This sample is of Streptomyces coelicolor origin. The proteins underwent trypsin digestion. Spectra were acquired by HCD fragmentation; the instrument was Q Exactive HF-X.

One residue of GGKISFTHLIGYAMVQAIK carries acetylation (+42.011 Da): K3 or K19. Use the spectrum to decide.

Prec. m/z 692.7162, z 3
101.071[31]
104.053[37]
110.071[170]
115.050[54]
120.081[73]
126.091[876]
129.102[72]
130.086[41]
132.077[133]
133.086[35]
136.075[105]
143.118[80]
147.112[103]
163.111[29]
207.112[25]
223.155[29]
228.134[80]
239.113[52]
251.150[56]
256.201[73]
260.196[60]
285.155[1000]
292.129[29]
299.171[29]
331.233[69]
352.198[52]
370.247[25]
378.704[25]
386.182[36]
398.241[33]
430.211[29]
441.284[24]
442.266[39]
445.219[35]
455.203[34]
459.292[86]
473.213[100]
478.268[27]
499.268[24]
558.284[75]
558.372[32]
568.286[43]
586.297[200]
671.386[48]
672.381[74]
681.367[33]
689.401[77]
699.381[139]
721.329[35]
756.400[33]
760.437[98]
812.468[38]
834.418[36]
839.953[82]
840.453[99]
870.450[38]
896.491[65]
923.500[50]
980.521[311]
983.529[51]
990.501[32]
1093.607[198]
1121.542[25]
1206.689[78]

For y1 at 147.112, b3 at 285.155 and y9 at 980.521, K3 gives a match and placement on K19 gives none. GGK(ac)ISFTHLIGYAMVQAIK, with K3 as the site.

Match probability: 99%
Ion assignments: {"immonium Q": 101.07, "immonium M": 104.05, "immonium H": 110.07, "b2": 115.05, "immonium F": 120.08, "immonium K(ac)-17": 126.09, "y1-18": 129.10, "y1-17": 130.09, "immonium Y": 136.08, "immonium K(ac)": 143.12, "y1": 147.11, "int HL-28": 223.16, "int GK(ac)": 228.13, "int TH": 239.11, "int HL": 251.15, "y2": 260.20, "b3": 285.16, "int GYA": 292.13, "int VQA": 299.17, "y3": 331.23, "int THL": 352.20, "a4": 370.25, "int FTH": 386.18, "b4": 398.24, "int AMVQ": 430.21, "y4-18": 441.28, "y4-17": 442.27, "y4": 459.29, "int SFTH": 473.21, "int FTHL": 499.27, "y12^2": 672.38, "y6": 689.40, "y7": 760.44, "y15^2": 839.95, "y15^2 isotope": 840.45, "b8": 870.45, "y16^2": 896.49, "y8": 923.50, "y9": 980.52, "b9": 983.53, "y10": 1093.61, "y11": 1206.69}